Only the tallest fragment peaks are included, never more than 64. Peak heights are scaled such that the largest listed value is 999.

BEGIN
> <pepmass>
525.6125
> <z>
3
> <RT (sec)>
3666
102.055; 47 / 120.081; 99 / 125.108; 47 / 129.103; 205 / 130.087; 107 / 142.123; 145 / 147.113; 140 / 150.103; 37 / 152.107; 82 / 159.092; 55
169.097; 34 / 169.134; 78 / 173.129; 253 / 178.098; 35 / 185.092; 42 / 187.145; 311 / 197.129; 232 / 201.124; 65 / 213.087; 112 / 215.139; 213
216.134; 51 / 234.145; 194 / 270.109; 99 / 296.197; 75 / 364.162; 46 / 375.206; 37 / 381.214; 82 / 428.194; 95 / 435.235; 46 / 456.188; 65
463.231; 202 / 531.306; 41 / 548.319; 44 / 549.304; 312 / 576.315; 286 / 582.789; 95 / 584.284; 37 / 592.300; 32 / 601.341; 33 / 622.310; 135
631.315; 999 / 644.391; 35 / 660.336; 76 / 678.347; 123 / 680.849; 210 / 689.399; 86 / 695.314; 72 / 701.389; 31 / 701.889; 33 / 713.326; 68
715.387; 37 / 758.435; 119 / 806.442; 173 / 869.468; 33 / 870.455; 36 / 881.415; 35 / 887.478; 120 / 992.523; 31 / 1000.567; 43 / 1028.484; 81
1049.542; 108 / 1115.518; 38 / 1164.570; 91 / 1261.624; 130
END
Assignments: 147.11 [y1], 234.15 [y2], 381.21 [y3], 549.30 [y5], 678.35 [y6], 806.44 [y7], 992.52 [y8], 1049.54 [y9], 1164.57 [y10], 582.79 [y10 2+], 1261.62 [y11], 631.32 [y11 2+], 680.85 [y12 2+], 215.14 [b2], 129.10 [y1-H2O], 130.09 [y1-NH3], 216.13 [y2-H2O], 660.34 [y6-H2O], 622.31 [y11-H2O 2+], 197.13 [b2-H2O], 296.20 [b3-H2O], 187.15 [a2], 169.10 [int(PA)], 173.13 [int(TV-CO)], 185.09 [int(PD-CO)], 201.12 [int(TV)], 213.09 [int(PD)], 270.11 [int(PDG)], 456.19 [int(PDGW)], 584.28 [int(PDGWK)], 713.33 [int(PDGWKE)], 102.06 [immonium E], 120.08 [immonium F], 159.09 [immonium W]
Peptide call: LTVPDGWKEPAFSK (99%)
Modified residues: none; Calculated monoisotopic mass: 1573.8140 Da; Error: +1.0 ppm; Backbone bonds with an ion: 11 of 13; Protein: KRR1 small subunit processome component homolog (KRR1, Q13601); Location: 34-47; Taxon: Homo sapiens

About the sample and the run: The sample was sourced from Homo sapiens. Sample conditions: material: bladder tissue; method: LC-MS/MS, Q Exactive HF. MS/MS fragmentation: HCD.